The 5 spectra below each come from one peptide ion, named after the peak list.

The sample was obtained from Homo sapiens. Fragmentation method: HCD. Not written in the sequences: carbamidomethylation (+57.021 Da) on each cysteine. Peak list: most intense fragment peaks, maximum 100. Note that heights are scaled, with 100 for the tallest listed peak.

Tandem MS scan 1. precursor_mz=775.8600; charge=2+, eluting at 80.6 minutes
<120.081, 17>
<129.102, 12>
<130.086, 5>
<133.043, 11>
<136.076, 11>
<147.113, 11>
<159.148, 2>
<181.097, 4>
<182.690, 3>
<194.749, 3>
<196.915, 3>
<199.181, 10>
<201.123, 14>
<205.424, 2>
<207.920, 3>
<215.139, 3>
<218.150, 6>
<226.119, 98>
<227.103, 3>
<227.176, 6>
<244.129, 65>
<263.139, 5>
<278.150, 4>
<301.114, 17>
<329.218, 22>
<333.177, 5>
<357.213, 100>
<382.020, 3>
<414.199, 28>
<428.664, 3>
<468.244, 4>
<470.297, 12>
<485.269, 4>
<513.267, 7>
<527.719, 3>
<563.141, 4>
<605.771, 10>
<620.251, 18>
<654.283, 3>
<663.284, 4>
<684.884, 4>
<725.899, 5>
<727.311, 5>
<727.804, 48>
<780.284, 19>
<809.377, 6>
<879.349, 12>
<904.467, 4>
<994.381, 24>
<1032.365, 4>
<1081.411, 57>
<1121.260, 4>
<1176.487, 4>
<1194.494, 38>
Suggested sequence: (carb)-SLIISDVCGDDDAK
Assignment confidence: 99%
PTMs: carbamylation on the N-terminus | Monoisotopic mass: 1549.6930 Da | Neutral mass: 1549.705 Da
Marked peaks: y1 +K at 147.113; y2 +A at 218.150; y3 +D at 333.177; y6 +GDD at 620.251; y7 +C at 780.284; y8 +V at 879.349; y9 +D at 994.381; y10 +S at 1081.411; y11 +I at 1194.494; b2 +(carb)-SL at 244.129; b3 +I at 357.213; b4 +I at 470.297; y1-H2O at 129.102; y1-NH3 at 130.086; y2-NH3 at 201.123; y11-H2O at 1176.487; b2-H2O at 226.119; a3 at 329.218; internal LI-CO at 199.181; internal LI at 227.176; imm(C(cam)) at 133.043

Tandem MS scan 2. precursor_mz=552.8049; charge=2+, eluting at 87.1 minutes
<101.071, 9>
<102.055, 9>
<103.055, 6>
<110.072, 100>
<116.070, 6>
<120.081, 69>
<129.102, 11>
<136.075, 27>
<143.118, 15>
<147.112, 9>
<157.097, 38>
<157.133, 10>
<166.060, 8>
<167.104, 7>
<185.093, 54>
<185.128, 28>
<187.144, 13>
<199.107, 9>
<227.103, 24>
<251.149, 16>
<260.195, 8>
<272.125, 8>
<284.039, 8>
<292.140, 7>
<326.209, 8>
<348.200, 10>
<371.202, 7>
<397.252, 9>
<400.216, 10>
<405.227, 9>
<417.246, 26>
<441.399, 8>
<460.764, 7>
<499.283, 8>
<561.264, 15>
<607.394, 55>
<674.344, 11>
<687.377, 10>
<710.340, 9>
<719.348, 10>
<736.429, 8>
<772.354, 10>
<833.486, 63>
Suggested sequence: (carb)-LDPEPIHIK
Assignment confidence: 99%
PTMs: carbamylation on the N-terminus | Monoisotopic mass: 1103.5975 Da | Neutral mass: 1103.595 Da
Marked peaks: y1 +K at 147.112; y2 +I at 260.195; y3 +H at 397.252; y5 +PI at 607.394; y6 +E at 736.429; y7 +P at 833.486; y7++ at 417.246; b1 +(carb)-L at 157.097; b2 +D at 272.125; a1 at 129.102; internal PE-CO at 199.107; internal PE at 227.103; internal IH at 251.149; internal PIH at 348.200; internal PEPIHI at 687.377; imm(E) at 102.055; imm(H) at 110.072

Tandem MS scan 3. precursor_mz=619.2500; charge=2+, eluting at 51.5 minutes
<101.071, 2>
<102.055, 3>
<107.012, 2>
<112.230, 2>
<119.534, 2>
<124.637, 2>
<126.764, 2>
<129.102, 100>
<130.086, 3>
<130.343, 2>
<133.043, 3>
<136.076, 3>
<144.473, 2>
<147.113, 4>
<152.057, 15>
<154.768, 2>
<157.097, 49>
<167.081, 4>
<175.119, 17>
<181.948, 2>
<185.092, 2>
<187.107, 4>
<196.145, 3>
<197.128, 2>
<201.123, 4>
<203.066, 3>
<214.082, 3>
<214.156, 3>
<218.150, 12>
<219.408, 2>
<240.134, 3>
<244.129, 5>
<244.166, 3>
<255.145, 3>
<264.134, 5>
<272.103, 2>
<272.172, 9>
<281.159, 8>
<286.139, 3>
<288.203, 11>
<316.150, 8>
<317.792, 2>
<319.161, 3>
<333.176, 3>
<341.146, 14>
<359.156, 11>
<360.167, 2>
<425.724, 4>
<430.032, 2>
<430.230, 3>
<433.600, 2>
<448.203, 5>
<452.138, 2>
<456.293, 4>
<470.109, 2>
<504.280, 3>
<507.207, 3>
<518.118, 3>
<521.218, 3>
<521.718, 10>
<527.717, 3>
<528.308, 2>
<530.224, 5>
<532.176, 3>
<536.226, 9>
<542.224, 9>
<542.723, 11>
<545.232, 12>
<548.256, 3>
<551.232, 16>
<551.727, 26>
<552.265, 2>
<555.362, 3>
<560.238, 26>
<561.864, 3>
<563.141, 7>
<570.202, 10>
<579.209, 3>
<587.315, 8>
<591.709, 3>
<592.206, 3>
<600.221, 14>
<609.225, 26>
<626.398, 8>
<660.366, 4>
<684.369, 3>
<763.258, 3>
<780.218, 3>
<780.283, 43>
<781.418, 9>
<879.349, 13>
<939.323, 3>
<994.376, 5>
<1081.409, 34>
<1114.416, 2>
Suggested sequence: (carb)-ISDVCGDDDAK
Assignment confidence: 90%
PTMs: carbamylation on the N-terminus | Monoisotopic mass: 1236.4928 Da | Neutral mass: 1236.485 Da
Marked peaks: y1 +K at 147.113; y2 +A at 218.150; y3 +D at 333.176; y4 +D at 448.203; y7 +CGD at 780.283; y8 +V at 879.349; y9 +D at 994.376; y10 +S at 1081.409; b1 +(carb)-I at 157.097; b2 +S at 244.129; b3 +D at 359.156; y1-NH3 at 130.086; y2-NH3 at 201.123; y3-NH3 at 316.150; y7-NH3 at 763.258; b3-H2O at 341.146; a1 at 129.102; internal SD at 203.066; imm(C(cam)) at 133.043

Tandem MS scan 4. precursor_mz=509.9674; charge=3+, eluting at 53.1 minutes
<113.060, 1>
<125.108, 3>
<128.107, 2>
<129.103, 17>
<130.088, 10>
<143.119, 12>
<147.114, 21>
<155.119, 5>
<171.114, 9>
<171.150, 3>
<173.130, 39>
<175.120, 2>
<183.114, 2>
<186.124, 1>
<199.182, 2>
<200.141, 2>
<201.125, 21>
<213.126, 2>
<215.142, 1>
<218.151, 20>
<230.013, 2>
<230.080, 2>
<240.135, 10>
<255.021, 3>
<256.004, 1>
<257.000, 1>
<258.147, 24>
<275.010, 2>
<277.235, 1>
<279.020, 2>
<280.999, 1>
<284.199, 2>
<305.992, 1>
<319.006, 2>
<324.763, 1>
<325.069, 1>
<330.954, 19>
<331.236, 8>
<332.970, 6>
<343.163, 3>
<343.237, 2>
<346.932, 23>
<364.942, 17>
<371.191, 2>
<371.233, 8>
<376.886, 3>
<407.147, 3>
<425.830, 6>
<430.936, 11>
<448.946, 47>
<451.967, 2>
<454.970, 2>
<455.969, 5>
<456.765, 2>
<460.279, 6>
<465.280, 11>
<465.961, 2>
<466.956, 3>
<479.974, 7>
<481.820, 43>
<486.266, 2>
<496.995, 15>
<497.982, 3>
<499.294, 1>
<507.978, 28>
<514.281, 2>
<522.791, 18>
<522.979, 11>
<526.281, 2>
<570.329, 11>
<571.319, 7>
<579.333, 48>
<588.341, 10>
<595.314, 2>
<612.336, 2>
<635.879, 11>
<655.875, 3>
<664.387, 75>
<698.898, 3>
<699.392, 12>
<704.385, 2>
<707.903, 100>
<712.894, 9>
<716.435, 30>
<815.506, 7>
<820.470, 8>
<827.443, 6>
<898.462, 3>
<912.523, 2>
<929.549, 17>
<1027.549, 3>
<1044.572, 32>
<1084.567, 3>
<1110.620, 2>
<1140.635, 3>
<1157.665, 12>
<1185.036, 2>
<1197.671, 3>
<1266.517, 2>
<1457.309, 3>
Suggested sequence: LSGLLDNVKQELAK
Assignment confidence: 99%
PTMs: none | Monoisotopic mass: 1526.8668 Da | Neutral mass: 1526.880 Da
Marked peaks: y1 +K at 147.114; y2 +A at 218.151; y3 +L at 331.236; y4 +E at 460.279; y5 +Q at 588.341; y6 +K at 716.435; y7 +V at 815.506; y8 +N at 929.549; y8++ at 465.280; y9 +D at 1044.572; y9++ at 522.791; y10 +L at 1157.665; y10++ at 579.333; y11++ +L at 635.879; y12++ +G at 664.387; y13++ +S at 707.903; b2 +LS at 201.125; b3 +G at 258.147; b4 +L at 371.233; b12++ at 655.875; y1-H2O at 129.103; y1-NH3 at 130.088; y2-H2O at 200.141; y5-H2O at 570.329; y8-NH3 at 912.523; y8-NH3++ at 456.765; y9-NH3 at 1027.549; y9-NH3++ at 514.281; y10-NH3 at 1140.635; y13-H2O++ at 698.898; y13-NH3++ at 699.392; b2-H2O at 183.114; b3-H2O at 240.135; a2 at 173.130; a4 at 343.237; internal GL-CO at 143.119; internal GL at 171.114; internal DN at 230.080; internal GLL at 284.199; internal LDN at 343.163; internal KQEL at 499.294

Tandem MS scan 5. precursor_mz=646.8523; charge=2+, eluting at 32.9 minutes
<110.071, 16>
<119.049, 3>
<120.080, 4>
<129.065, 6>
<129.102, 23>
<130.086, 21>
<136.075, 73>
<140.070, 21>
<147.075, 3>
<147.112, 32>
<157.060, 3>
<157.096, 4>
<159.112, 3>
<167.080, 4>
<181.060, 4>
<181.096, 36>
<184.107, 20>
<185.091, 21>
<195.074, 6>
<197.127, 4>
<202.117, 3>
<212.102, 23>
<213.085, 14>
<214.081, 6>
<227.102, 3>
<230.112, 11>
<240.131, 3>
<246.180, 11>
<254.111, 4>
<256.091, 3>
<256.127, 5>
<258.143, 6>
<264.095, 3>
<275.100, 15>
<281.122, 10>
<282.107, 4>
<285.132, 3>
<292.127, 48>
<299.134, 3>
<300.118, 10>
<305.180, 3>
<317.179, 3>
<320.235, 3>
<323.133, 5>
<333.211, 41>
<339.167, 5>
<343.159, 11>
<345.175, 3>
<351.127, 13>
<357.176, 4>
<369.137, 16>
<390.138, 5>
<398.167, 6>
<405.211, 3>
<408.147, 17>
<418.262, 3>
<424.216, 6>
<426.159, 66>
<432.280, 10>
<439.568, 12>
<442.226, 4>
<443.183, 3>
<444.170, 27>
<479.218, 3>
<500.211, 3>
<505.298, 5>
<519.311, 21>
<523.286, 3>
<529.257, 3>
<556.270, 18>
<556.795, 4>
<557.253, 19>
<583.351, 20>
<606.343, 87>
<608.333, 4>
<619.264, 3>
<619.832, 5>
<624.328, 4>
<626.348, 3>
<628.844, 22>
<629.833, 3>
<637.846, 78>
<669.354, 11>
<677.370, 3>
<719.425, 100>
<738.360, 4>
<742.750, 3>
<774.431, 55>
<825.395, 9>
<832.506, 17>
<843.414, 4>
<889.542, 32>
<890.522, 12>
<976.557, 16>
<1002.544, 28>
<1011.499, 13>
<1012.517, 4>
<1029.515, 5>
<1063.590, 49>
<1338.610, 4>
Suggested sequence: QTSSGLISSVSVK
Assignment confidence: 99%
PTMs: none | Monoisotopic mass: 1291.6983 Da | Neutral mass: 1291.690 Da
Marked peaks: y1 +K at 147.112; y2 +V at 246.180; y3 +S at 333.211; y4 +V at 432.280; y5 +S at 519.311; y6 +S at 606.343; y7 +I at 719.425; y8 +L at 832.506; y10 +SG at 976.557; y11 +S at 1063.590; b2 +QT at 230.112; y1-H2O at 129.102; y1-NH3 at 130.086; b2-H2O at 212.102; b2-NH3 at 213.085; b3-H2O at 299.134; b3-NH3 at 300.118; b5-H2O at 443.183; b5-NH3 at 444.170; b6-H2O at 556.270; b6-NH3 at 557.253; b7-H2O at 669.354; b9-H2O at 843.414; b11-H2O at 1029.515; a2 at 202.117; precursor-H2O++ at 637.846; internal SGL-H2O at 240.131; internal SGL at 258.143; internal SSGL at 345.175